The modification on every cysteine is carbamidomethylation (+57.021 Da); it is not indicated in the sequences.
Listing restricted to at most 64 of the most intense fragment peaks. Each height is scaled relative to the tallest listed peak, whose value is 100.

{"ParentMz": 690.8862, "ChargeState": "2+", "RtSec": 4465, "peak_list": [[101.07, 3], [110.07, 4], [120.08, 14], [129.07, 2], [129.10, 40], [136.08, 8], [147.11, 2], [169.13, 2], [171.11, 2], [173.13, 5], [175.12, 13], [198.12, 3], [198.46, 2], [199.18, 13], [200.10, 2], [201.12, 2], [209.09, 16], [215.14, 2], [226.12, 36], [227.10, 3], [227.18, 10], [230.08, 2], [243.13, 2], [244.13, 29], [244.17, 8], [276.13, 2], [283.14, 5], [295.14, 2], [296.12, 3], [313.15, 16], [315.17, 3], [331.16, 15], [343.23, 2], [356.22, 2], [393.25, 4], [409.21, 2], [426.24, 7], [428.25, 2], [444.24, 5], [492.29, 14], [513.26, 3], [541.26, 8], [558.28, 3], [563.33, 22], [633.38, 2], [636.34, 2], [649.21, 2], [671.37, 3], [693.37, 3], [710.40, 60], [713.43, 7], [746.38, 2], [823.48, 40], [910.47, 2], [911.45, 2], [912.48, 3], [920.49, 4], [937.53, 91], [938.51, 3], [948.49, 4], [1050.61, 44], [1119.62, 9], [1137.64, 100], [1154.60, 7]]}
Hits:
- DKSINLFAGFLR 99%
Modified residues: none; Matched intensity: 76%; Source protein: FAS1 domain-containing protein (SMACR_05783, A0A8S8ZEW8); Species: Sordaria macrospora; Measured neutral mass: 1379.758 Da
Fragment assignments: 101.07 is int(AG-CO), 120.08 is immonium F, 129.07 is int(AG), 173.13 is int(SI-CO), 175.12 is y1, 201.12 is int(SI), 226.12 is b2-H2O, 227.10 is b2-NH3, 244.13 is b2, 276.13 is int(FAG), 313.15 is b3-H2O, 315.17 is int(SIN), 331.16 is b3, 426.24 is b4-H2O, 428.25 is int(SINL), 444.24 is b4, 492.29 is y4, 541.26 is b5-NH3, 563.33 is y5, 633.38 is y11^2, 671.37 is b6, 693.37 is y6-NH3, 710.40 is y6, 823.48 is y7, 920.49 is y8-NH3, 937.53 is y8, 1050.61 is y9, 1119.62 is y10-H2O, 1137.64 is y10

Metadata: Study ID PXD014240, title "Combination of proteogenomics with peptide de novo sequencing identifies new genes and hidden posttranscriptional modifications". Sampled organism(s): Sordaria macrospora. Conditions of this sample: strain: R19027 (wild type); genotype: wild type; genome: PRJNA391581; material: mycelium; time: 7 days; medium: BMM liquid medium; method: trypsin digestion, pH 8. Proteins were proteolysed with trypsin.